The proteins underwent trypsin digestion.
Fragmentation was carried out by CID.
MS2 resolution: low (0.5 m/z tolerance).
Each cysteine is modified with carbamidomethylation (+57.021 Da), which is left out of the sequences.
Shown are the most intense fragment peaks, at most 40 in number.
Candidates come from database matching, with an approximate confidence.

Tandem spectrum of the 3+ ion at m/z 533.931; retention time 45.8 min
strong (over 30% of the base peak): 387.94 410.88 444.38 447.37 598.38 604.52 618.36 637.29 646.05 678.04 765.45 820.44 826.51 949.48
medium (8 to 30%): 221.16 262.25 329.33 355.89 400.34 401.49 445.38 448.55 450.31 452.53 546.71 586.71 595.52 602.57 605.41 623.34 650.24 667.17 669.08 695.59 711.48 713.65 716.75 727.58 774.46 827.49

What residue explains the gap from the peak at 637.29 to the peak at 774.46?
Gap: 137.17 | Match: histidine (H) | Residue mass: 137.06

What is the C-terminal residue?
Lysine, K.

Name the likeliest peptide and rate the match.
{"RAAELGLDHEDM(ox)VK": 0.99}

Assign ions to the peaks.
637.29 = y5, 774.46 = y6, 387.94 = y6^2, 586.71 = y10^2, 598.38 = b6, 711.48 = b7, 826.51 = b8, 546.71 = b10^2, 604.52 = b11^2, 678.04 = b12^2, 727.58 = b13^2, 595.52 = b11-H2O^2, 669.08 = b12-H2O^2, 400.34 = a4, 452.53 = b12^3 or y12-H2O^3, 827.49 = b8 iso1

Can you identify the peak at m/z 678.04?
mz=678.04; ion=b12^2; description=the first 12 residues (RAAELGLDHEDM), charge 2+

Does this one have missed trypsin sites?
The sequence shows 1: after R1.

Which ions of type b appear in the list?
b6, b7, b8, b10, b11, b12 and b13.